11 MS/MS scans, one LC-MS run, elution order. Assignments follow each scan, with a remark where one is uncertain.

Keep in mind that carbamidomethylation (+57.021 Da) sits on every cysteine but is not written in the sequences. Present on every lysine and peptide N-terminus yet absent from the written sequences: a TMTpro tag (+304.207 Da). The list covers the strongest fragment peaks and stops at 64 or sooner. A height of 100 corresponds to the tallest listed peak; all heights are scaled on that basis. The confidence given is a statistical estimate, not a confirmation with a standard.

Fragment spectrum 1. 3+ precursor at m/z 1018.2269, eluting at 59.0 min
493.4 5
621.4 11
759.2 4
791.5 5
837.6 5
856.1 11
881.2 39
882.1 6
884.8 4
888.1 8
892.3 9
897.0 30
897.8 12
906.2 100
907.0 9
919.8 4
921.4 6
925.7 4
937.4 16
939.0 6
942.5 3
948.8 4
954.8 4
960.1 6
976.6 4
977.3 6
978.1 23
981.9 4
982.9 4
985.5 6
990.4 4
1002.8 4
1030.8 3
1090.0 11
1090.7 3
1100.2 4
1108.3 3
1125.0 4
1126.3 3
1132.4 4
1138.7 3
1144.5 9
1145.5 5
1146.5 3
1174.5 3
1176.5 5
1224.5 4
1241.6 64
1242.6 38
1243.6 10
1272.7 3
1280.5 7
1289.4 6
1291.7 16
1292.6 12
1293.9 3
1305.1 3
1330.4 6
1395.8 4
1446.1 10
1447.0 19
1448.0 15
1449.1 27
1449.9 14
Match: STPSLSVLSDSKPPPSTYQQAPR picked at isotope +1 - near certain, 99%
Protein's organism: Homo sapiens | Precursor neutral mass: 3051.659 Da (M+1 peak)
Ion assignments:
493.4 5 b2
621.4 11 y11^2+
759.2 4 ?
791.5 5 ?
837.6 5 y12^2+
856.1 11 ?
881.2 39 y13^2+
882.1 6 ?
884.8 4 ?
888.1 8 ?
892.3 9 ?
897.0 30 b12-H2O^2+
897.8 12 ?
906.2 100 b12^2+
907.0 9 ?
919.8 4 ?
921.4 6 ?
925.7 4 ?
937.4 16 ?
939.0 6 ?
942.5 3 ?
948.8 4 ?
954.8 4 b13^2+
960.1 6 ?
976.6 4 b7
977.3 6 ?
978.1 23 ?
981.9 4 ?
982.9 4 ?
985.5 6 ?
990.4 4 ?
1002.8 4 ?
1030.8 3 ?
1090.0 11 ?
1090.7 3 ?
1100.2 4 ?
1108.3 3 ?
1125.0 4 ?
1126.3 3 ?
1132.4 4 ?
1138.7 3 ?
1144.5 9 y10
1145.5 5 y10 iso1
1146.5 3 ?
1174.5 3 ?
1176.5 5 ?
1224.5 4 ?
1241.6 64 y11
1242.6 38 y11 iso1
1243.6 10 ?
1272.7 3 ?
1280.5 7 ?
1289.4 6 ?
1291.7 16 b10
1292.6 12 b10 iso1
1293.9 3 ?
1305.1 3 ?
1330.4 6 ?
1395.8 4 ?
1446.1 10 ?
1447.0 19 ?
1448.0 15 ?
1449.1 27 ?
1449.9 14 ?

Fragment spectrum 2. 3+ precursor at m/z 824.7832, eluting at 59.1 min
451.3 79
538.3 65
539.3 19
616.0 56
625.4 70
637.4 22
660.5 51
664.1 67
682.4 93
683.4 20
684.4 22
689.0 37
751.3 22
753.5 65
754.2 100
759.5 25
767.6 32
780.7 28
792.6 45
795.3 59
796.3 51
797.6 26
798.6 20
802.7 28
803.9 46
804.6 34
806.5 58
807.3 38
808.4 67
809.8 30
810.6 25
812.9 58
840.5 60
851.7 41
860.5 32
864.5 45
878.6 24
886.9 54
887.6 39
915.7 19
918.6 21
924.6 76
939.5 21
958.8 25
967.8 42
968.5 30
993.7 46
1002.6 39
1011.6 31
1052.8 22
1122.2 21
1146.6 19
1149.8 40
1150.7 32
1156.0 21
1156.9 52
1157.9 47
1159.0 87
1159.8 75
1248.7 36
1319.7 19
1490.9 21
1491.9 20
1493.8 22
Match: WSTANPSTVAGR[Deamidated]VSAGSSK - very likely, 90%
Mass error: +0.5 ppm | Protein's organism: Homo sapiens | Precursor neutral mass: 2471.328 Da
Ion assignments:
451.3 79 y1
538.3 65 y2
539.3 19 y2 iso1
616.0 56 b9-H2O^2+
625.4 70 y3
637.4 22 ?
660.5 51 b10^2+
664.1 67 ?
682.4 93 y4
683.4 20 y4 iso1
684.4 22 ?
689.0 37 b11^2+
751.3 22 ?
753.5 65 y5
754.2 100 ?
759.5 25 ?
767.6 32 b12^2+
780.7 28 ?
792.6 45 ?
795.3 59 ?
796.3 51 ?
797.6 26 ?
798.6 20 ?
802.7 28 ?
803.9 46 ?
804.6 34 ?
806.5 58 ?
807.3 38 ?
808.4 67 ?
809.8 30 ?
810.6 25 ?
812.9 58 ?
840.5 60 y6
851.7 41 ?
860.5 32 b14^2+
864.5 45 b5
878.6 24 ?
886.9 54 ?
887.6 39 ?
915.7 19 b16-H2O^2+
918.6 21 ?
924.6 76 b16^2+
939.5 21 y7
958.8 25 ?
967.8 42 ?
968.5 30 ?
993.7 46 ?
1002.6 39 ?
1011.6 31 b18^2+
1052.8 22 ?
1122.2 21 ?
1146.6 19 ?
1149.8 40 ?
1150.7 32 ?
1156.0 21 ?
1156.9 52 ?
1157.9 47 ?
1159.0 87 ?
1159.8 75 ?
1248.7 36 b9
1319.7 19 b10
1490.9 21 ?
1491.9 20 ?
1493.8 22 y13-H2O

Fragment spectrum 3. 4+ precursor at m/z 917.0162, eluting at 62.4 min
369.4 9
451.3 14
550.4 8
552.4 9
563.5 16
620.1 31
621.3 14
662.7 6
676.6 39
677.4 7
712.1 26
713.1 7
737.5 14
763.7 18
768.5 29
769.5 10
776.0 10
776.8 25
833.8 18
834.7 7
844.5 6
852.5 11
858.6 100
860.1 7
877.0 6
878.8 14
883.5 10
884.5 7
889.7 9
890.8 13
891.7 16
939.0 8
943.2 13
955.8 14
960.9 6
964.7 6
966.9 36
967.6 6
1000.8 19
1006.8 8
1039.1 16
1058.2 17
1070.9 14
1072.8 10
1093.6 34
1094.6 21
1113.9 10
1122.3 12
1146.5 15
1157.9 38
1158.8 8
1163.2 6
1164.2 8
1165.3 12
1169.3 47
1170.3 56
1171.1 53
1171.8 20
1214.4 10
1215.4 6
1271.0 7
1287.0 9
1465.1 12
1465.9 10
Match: KPYQLIAQDN[Deamidated]ETEKPIDSETK - near certain, 98%
Mass error: +0.1 ppm | Protein's organism: Homo sapiens | Precursor neutral mass: 3664.036 Da
Ion assignments:
369.4 9 b1^2+
451.3 14 y1
550.4 8 ?
552.4 9 y2
563.5 16 b4^2+
620.1 31 b5^2+
621.3 14 ?
662.7 6 ?
676.6 39 b6^2+
677.4 7 ?
712.1 26 b7^2+
713.1 7 ?
737.5 14 b1
763.7 18 y8^2+
768.5 29 y4
769.5 10 y4 iso1
776.0 10 b8^2+
776.8 25 ?
833.8 18 b9^2+
834.7 7 ?
844.5 6 ?
852.5 11 ?
858.6 100 b14^3+
860.1 7 ?
877.0 6 ?
878.8 14 y10^2+
883.5 10 y5
884.5 7 y5 iso1
889.7 9 ?
890.8 13 ?
891.7 16 ?
939.0 8 ?
943.2 13 y11^2+
955.8 14 b11^2+
960.9 6 ?
964.7 6 ?
966.9 36 b17^3+
967.6 6 ?
1000.8 19 y12^2+
1006.8 8 ?
1039.1 16 ?
1058.2 17 y13^2+
1070.9 14 b13^2+
1072.8 10 ?
1093.6 34 y7
1094.6 21 y7 iso1
1113.9 10 ?
1122.3 12 y14^2+
1146.5 15 ?
1157.9 38 y15^2+
1158.8 8 ?
1163.2 6 ?
1164.2 8 ?
1165.3 12 ?
1169.3 47 ?
1170.3 56 ?
1171.1 53 ?
1171.8 20 ?
1214.4 10 y16^2+
1215.4 6 ?
1271.0 7 y17^2+
1287.0 9 b14^2+
1465.1 12 y20^2+
1465.9 10 ?

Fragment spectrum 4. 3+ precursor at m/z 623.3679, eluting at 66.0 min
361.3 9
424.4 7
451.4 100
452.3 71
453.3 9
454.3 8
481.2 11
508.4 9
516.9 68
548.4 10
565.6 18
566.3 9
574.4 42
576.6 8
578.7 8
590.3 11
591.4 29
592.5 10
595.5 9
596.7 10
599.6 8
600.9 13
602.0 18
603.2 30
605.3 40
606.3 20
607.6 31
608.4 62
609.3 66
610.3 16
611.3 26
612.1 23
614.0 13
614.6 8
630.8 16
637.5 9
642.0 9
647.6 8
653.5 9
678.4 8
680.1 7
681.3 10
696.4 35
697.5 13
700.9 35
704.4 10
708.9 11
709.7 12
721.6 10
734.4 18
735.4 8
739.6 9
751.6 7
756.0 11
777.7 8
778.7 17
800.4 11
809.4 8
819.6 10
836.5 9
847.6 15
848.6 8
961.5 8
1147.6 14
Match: FPGQLNADLR[Deamidated]K - very likely, 90%
Mass error: +0.3 ppm | Precursor neutral mass: 1867.082 Da
Ion assignments:
361.3 9 y3^2+
424.4 7 ?
451.4 100 y1
452.3 71 ?
453.3 9 ?
454.3 8 ?
481.2 11 ?
508.4 9 ?
516.9 68 b7^2+
548.4 10 ?
565.6 18 ?
566.3 9 ?
574.4 42 b8^2+
576.6 8 ?
578.7 8 ?
590.3 11 ?
591.4 29 y2-NH3
592.5 10 y2-NH3 iso1
595.5 9 ?
596.7 10 ?
599.6 8 ?
600.9 13 ?
602.0 18 ?
603.2 30 ?
605.3 40 ?
606.3 20 ?
607.6 31 ?
608.4 62 y2
609.3 66 ?
610.3 16 ?
611.3 26 ?
612.1 23 ?
614.0 13 ?
614.6 8 ?
630.8 16 b9^2+
637.5 9 ?
642.0 9 ?
647.6 8 ?
653.5 9 ?
678.4 8 ?
680.1 7 ?
681.3 10 ?
696.4 35 ?
697.5 13 ?
700.9 35 ?
704.4 10 ?
708.9 11 y10^2+
709.7 12 ?
721.6 10 y3
734.4 18 b4
735.4 8 b4 iso1
739.6 9 ?
751.6 7 ?
756.0 11 ?
777.7 8 ?
778.7 17 ?
800.4 11 ?
809.4 8 ?
819.6 10 ?
836.5 9 y4
847.6 15 b5
848.6 8 b5 iso1
961.5 8 b6
1147.6 14 b8

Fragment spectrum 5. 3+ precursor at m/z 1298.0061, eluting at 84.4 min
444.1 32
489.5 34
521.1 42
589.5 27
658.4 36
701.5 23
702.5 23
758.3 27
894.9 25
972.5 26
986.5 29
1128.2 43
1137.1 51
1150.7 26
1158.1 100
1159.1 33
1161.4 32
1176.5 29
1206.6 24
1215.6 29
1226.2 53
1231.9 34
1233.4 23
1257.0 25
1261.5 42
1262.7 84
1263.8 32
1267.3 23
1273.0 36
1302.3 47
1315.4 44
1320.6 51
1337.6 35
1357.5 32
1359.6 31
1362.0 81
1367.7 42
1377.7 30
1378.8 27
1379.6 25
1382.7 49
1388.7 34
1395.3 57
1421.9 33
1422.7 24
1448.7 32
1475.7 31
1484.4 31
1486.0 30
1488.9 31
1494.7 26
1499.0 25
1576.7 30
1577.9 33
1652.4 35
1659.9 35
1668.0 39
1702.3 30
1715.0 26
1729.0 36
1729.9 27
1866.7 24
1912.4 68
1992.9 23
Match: ALVIGEVTSGGCQPPQTYHVDDTNLYLTIPTAR picked at isotope +1 - near certain, 99%
Protein's organism: Homo sapiens | Precursor neutral mass: 3890.996 Da (M+1 peak)
Ion assignments:
444.1 32 y4
489.5 34 b2
521.1 42 ?
589.5 27 ?
658.4 36 y6
701.5 23 b4
702.5 23 ?
758.3 27 ?
894.9 25 ?
972.5 26 ?
986.5 29 b7
1128.2 43 ?
1137.1 51 ?
1150.7 26 b19^2+
1158.1 100 y20^2+
1159.1 33 ?
1161.4 32 ?
1176.5 29 ?
1206.6 24 ?
1215.6 29 ?
1226.2 53 ?
1231.9 34 b10
1233.4 23 ?
1257.0 25 ?
1261.5 42 ?
1262.7 84 y11
1263.8 32 y11 iso1
1267.3 23 ?
1273.0 36 ?
1302.3 47 y22^2+
1315.4 44 b22^2+
1320.6 51 ?
1337.6 35 ?
1357.5 32 ?
1359.6 31 y24^2+
1362.0 81 ?
1367.7 42 ?
1377.7 30 y12
1378.8 27 y12 iso1
1379.6 25 ?
1382.7 49 ?
1388.7 34 ?
1395.3 57 ?
1421.9 33 ?
1422.7 24 b24^2+
1448.7 32 ?
1475.7 31 ?
1484.4 31 ?
1486.0 30 ?
1488.9 31 ?
1494.7 26 ?
1499.0 25 ?
1576.7 30 b13
1577.9 33 b13 iso1
1652.4 35 y30^2+
1659.9 35 ?
1668.0 39 b28^2+
1702.3 30 y31^2+
1715.0 26 ?
1729.0 36 y15
1729.9 27 y15 iso1
1866.7 24 ?
1912.4 68 ?
1992.9 23 y17

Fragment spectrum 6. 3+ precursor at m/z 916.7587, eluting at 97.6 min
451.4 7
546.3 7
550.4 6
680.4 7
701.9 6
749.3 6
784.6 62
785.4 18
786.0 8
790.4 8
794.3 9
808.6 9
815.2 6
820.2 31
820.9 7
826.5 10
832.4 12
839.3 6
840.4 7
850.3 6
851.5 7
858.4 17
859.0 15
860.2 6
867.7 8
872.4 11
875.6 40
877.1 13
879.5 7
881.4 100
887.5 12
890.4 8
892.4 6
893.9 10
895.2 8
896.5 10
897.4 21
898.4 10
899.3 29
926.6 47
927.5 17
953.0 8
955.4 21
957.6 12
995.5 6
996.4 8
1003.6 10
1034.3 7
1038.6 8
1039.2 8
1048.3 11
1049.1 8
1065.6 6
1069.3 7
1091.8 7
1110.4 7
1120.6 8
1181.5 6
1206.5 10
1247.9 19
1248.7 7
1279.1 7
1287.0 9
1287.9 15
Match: VYINYYDM[Oxidation]NAANVGWN[Deamidated]NSTFA - long shot, 35%; else VYINYYDM[Oxidation]NAANVGWNN[Deamidated]STFA - long shot, 35%; else VYINYYDM[Oxidation]N[Deamidated]AANVGWNNSTFA - long shot, 5%
Same sequence; the site is what is uncertain.
Precursor neutral mass: 2747.254 Da
Ion assignments under the best match:
451.4 7 ?
546.3 7 ?
550.4 6 ?
680.4 7 b3
701.9 6 ?
749.3 6 ?
784.6 62 b10^2+
785.4 18 ?
786.0 8 ?
790.4 8 ?
794.3 9 b4
808.6 9 ?
815.2 6 ?
820.2 31 b11^2+
820.9 7 ?
826.5 10 ?
832.4 12 ?
839.3 6 ?
840.4 7 y7
850.3 6 ?
851.5 7 ?
858.4 17 ?
859.0 15 ?
860.2 6 ?
867.7 8 ?
872.4 11 ?
875.6 40 ?
877.1 13 b12^2+
879.5 7 ?
881.4 100 ?
887.5 12 ?
890.4 8 ?
892.4 6 ?
893.9 10 ?
895.2 8 ?
896.5 10 ?
897.4 21 y8
898.4 10 y8 iso1
899.3 29 ?
926.6 47 b13^2+
927.5 17 ?
953.0 8 ?
955.4 21 b14^2+
957.6 12 b5
995.5 6 ?
996.4 8 y9
1003.6 10 ?
1034.3 7 ?
1038.6 8 ?
1039.2 8 ?
1048.3 11 b15^2+
1049.1 8 ?
1065.6 6 ?
1069.3 7 ?
1091.8 7 ?
1110.4 7 y10
1120.6 8 b6
1181.5 6 y11
1206.5 10 b18^2+
1247.9 19 b19-H2O^2+
1248.7 7 ?
1279.1 7 ?
1287.0 9 ?
1287.9 15 ?

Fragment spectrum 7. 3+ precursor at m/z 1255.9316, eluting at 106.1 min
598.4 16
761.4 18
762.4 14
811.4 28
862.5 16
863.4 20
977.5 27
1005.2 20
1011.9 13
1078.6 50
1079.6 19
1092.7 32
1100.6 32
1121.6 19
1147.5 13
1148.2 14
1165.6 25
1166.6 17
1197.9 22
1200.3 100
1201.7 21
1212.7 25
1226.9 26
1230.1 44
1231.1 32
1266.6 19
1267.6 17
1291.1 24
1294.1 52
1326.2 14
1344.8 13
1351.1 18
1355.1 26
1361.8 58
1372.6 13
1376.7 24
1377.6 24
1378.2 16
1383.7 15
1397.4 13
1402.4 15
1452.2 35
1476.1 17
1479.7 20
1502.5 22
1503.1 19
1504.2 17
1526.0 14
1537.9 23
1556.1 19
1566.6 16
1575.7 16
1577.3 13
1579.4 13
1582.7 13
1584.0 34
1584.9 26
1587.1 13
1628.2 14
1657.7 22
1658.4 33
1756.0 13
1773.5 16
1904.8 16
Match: HVLFEDTFFDECYFEDVTSTDTYFK picked at isotope +2 - very likely, 90%
Protein's organism: Homo sapiens | Precursor neutral mass: 3764.773 Da (M+2 peak)
Ion assignments:
598.4 16 y2
761.4 18 y3
762.4 14 ?
811.4 28 ?
862.5 16 y4
863.4 20 ?
977.5 27 y5
1005.2 20 ?
1011.9 13 ?
1078.6 50 y6
1079.6 19 y6 iso1
1092.7 32 ?
1100.6 32 ?
1121.6 19 ?
1147.5 13 ?
1148.2 14 ?
1165.6 25 y7
1166.6 17 y7 iso1
1197.9 22 ?
1200.3 100 b16^2+
1201.7 21 ?
1212.7 25 ?
1226.9 26 ?
1230.1 44 ?
1231.1 32 ?
1266.6 19 y8
1267.6 17 y8 iso1
1291.1 24 b18-H2O^2+
1294.1 52 ?
1326.2 14 ?
1344.8 13 ?
1351.1 18 ?
1355.1 26 ?
1361.8 58 ?
1372.6 13 ?
1376.7 24 ?
1377.6 24 ?
1378.2 16 ?
1383.7 15 ?
1397.4 13 ?
1402.4 15 ?
1452.2 35 ?
1476.1 17 ?
1479.7 20 ?
1502.5 22 b22^2+
1503.1 19 ?
1504.2 17 ?
1526.0 14 ?
1537.9 23 ?
1556.1 19 ?
1566.6 16 ?
1575.7 16 ?
1577.3 13 ?
1579.4 13 ?
1582.7 13 ?
1584.0 34 b23^2+
1584.9 26 ?
1587.1 13 ?
1628.2 14 ?
1657.7 22 b24^2+
1658.4 33 ?
1756.0 13 ?
1773.5 16 ?
1904.8 16 ?

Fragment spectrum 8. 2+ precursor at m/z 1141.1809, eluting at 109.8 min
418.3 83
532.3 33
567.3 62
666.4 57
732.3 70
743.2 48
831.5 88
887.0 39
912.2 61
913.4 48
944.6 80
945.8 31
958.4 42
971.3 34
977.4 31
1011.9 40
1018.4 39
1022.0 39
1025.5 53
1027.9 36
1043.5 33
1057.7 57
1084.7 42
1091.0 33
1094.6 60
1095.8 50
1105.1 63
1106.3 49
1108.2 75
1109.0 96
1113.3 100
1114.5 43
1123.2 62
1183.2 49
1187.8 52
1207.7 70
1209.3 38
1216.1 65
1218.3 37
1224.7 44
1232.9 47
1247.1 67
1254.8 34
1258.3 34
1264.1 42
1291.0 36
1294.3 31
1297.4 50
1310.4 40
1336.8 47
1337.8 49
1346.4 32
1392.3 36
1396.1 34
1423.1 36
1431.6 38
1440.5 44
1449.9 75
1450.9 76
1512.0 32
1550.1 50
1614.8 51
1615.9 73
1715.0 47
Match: LNEAVLLESVLEVPVPVR picked at isotope +1 - near certain, 99%
Protein's organism: Homo sapiens | Precursor neutral mass: 2280.347 Da (M+1 peak)
Ion assignments:
418.3 83 b1
532.3 33 b2
567.3 62 y5
666.4 57 y6
732.3 70 b4
743.2 48 ?
831.5 88 b5
887.0 39 ?
912.2 61 ?
913.4 48 ?
944.6 80 b6
945.8 31 b6 iso1
958.4 42 ?
971.3 34 ?
977.4 31 ?
1011.9 40 ?
1018.4 39 ?
1022.0 39 ?
1025.5 53 ?
1027.9 36 ?
1043.5 33 ?
1057.7 57 b7
1084.7 42 ?
1091.0 33 ?
1094.6 60 y10
1095.8 50 y10 iso1
1105.1 63 ?
1106.3 49 ?
1108.2 75 ?
1109.0 96 ?
1113.3 100 ?
1114.5 43 ?
1123.2 62 ?
1183.2 49 ?
1187.8 52 ?
1207.7 70 ?
1209.3 38 ?
1216.1 65 ?
1218.3 37 ?
1224.7 44 ?
1232.9 47 ?
1247.1 67 ?
1254.8 34 ?
1258.3 34 ?
1264.1 42 ?
1291.0 36 ?
1294.3 31 ?
1297.4 50 ?
1310.4 40 ?
1336.8 47 y12
1337.8 49 y12 iso1
1346.4 32 ?
1392.3 36 ?
1396.1 34 ?
1423.1 36 ?
1431.6 38 ?
1440.5 44 ?
1449.9 75 y13
1450.9 76 y13 iso1
1512.0 32 ?
1550.1 50 ?
1614.8 51 b12
1615.9 73 ?
1715.0 47 ?

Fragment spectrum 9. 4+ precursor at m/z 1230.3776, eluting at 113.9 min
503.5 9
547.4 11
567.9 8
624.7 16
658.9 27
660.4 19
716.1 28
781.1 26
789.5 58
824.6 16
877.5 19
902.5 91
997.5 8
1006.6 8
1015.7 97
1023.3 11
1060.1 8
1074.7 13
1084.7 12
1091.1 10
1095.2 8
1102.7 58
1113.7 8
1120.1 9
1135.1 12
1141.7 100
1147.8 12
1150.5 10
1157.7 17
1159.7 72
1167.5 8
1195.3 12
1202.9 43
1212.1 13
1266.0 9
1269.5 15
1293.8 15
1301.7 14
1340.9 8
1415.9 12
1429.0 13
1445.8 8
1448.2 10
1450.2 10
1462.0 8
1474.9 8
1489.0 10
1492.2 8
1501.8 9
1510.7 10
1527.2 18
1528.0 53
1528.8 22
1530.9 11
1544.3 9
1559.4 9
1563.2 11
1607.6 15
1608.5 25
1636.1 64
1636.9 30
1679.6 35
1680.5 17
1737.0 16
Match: GSLSVEEQLSLISGCPNIQEAVEGAMHIQECVPEDLELK picked at isotope +1 - very likely, 85%
Protein's organism: Homo sapiens | Precursor neutral mass: 4917.481 Da (M+1 peak)
Ion assignments:
503.5 9 ?
547.4 11 y2-NH3
567.9 8 b8^2+
624.7 16 ?
658.9 27 ?
660.4 19 ?
716.1 28 ?
781.1 26 ?
789.5 58 y4-NH3
824.6 16 ?
877.5 19 b6
902.5 91 ?
997.5 8 ?
1006.6 8 b7
1015.7 97 ?
1023.3 11 y14^2+
1060.1 8 ?
1074.7 13 ?
1084.7 12 ?
1091.1 10 y26^3+
1095.2 8 ?
1102.7 58 ?
1113.7 8 ?
1120.1 9 y27^3+
1135.1 12 ?
1141.7 100 ?
1147.8 12 y7
1150.5 10 ?
1157.7 17 y28^3+
1159.7 72 ?
1167.5 8 ?
1195.3 12 ?
1202.9 43 ?
1212.1 13 ?
1266.0 9 ?
1269.5 15 ?
1293.8 15 ?
1301.7 14 ?
1340.9 8 ?
1415.9 12 ?
1429.0 13 ?
1445.8 8 ?
1448.2 10 ?
1450.2 10 ?
1462.0 8 ?
1474.9 8 ?
1489.0 10 ?
1492.2 8 ?
1501.8 9 ?
1510.7 10 ?
1527.2 18 y24^2+
1528.0 53 ?
1528.8 22 ?
1530.9 11 ?
1544.3 9 ?
1559.4 9 ?
1563.2 11 ?
1607.6 15 y25^2+
1608.5 25 ?
1636.1 64 y26^2+
1636.9 30 ?
1679.6 35 y27^2+
1680.5 17 ?
1737.0 16 ?

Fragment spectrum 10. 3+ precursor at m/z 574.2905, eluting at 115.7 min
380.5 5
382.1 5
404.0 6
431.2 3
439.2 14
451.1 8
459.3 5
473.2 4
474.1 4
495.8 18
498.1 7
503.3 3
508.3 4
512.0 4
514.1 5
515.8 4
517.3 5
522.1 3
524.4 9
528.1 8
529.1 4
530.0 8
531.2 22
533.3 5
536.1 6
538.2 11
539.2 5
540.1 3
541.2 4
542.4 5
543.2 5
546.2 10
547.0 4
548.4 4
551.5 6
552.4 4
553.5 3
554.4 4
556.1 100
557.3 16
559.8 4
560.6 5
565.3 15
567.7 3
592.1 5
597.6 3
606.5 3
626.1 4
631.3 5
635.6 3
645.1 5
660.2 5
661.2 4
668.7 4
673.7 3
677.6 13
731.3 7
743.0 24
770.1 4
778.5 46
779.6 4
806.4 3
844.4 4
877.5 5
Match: TVDWALAEYMAF - very likely, 90%
Mass error: -0.4 ppm | Precursor neutral mass: 1719.850 Da
Ion assignments:
380.5 5 ?
382.1 5 ?
404.0 6 ?
431.2 3 ?
439.2 14 b5^2+
451.1 8 ?
459.3 5 ?
473.2 4 ?
474.1 4 ?
495.8 18 b6^2+
498.1 7 ?
503.3 3 ?
508.3 4 ?
512.0 4 ?
514.1 5 ?
515.8 4 ?
517.3 5 ?
522.1 3 ?
524.4 9 ?
528.1 8 ?
529.1 4 ?
530.0 8 ?
531.2 22 y4
533.3 5 ?
536.1 6 ?
538.2 11 ?
539.2 5 ?
540.1 3 ?
541.2 4 ?
542.4 5 ?
543.2 5 ?
546.2 10 ?
547.0 4 ?
548.4 4 ?
551.5 6 ?
552.4 4 ?
553.5 3 ?
554.4 4 ?
556.1 100 ?
557.3 16 ?
559.8 4 ?
560.6 5 ?
565.3 15 ?
567.7 3 ?
592.1 5 ?
597.6 3 ?
606.5 3 ?
626.1 4 ?
631.3 5 ?
635.6 3 ?
645.1 5 ?
660.2 5 y5
661.2 4 ?
668.7 4 ?
673.7 3 ?
677.6 13 b9^2+
731.3 7 y6
743.0 24 b10^2+
770.1 4 ?
778.5 46 b11^2+
779.6 4 ?
806.4 3 b4
844.4 4 y7
877.5 5 b5

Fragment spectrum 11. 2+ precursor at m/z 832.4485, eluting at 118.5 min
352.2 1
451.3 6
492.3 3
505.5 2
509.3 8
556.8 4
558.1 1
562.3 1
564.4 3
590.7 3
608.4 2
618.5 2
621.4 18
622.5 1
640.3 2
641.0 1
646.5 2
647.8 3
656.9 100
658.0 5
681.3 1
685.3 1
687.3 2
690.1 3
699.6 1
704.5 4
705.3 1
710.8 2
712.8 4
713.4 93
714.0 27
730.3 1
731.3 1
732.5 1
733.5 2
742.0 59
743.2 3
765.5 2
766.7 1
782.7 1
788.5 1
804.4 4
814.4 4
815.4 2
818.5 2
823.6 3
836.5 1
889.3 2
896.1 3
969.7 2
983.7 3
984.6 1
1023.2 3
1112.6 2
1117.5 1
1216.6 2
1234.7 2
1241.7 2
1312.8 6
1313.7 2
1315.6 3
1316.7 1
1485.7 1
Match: TVLFAFEEAIGY - very likely, 90%
Mass error: -0.3 ppm | Protein's organism: Homo sapiens | Precursor neutral mass: 1662.882 Da
Ion assignments:
352.2 1 ?
451.3 6 ?
492.3 3 ?
505.5 2 ?
509.3 8 ?
556.8 4 ?
558.1 1 ?
562.3 1 ?
564.4 3 ?
590.7 3 ?
608.4 2 ?
618.5 2 ?
621.4 18 ?
622.5 1 ?
640.3 2 ?
641.0 1 ?
646.5 2 ?
647.8 3 ?
656.9 100 ?
658.0 5 ?
681.3 1 ?
685.3 1 ?
687.3 2 ?
690.1 3 ?
699.6 1 ?
704.5 4 ?
705.3 1 ?
710.8 2 ?
712.8 4 ?
713.4 93 ?
714.0 27 ?
730.3 1 ?
731.3 1 ?
732.5 1 ?
733.5 2 ?
742.0 59 ?
743.2 3 ?
765.5 2 b4
766.7 1 b4 iso1
782.7 1 ?
788.5 1 ?
804.4 4 ?
814.4 4 ?
815.4 2 ?
818.5 2 ?
823.6 3 p-H2O^2+
836.5 1 ?
889.3 2 ?
896.1 3 ?
969.7 2 ?
983.7 3 b6
984.6 1 b6 iso1
1023.2 3 ?
1112.6 2 ?
1117.5 1 ?
1216.6 2 ?
1234.7 2 ?
1241.7 2 b8
1312.8 6 b9
1313.7 2 b9 iso1
1315.6 3 ?
1316.7 1 ?
1485.7 1 ?

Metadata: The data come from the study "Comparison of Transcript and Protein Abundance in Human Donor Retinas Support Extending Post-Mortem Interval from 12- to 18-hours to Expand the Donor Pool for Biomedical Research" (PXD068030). Sample source (organism): Homo sapiens. Recorded for this sample: material: retina (macular punch inferior to fovea); mixed in multiplex: post-mortem interval 12 h and 18 h, 7 donors; fraction: high pH fraction 28% acetonitrile. Protein digestion was performed with trypsin. The instrument in this experiment was Orbitrap Eclipse; ions were fragmented by CID. The fragment scans are low resolution (about ±0.5 m/z).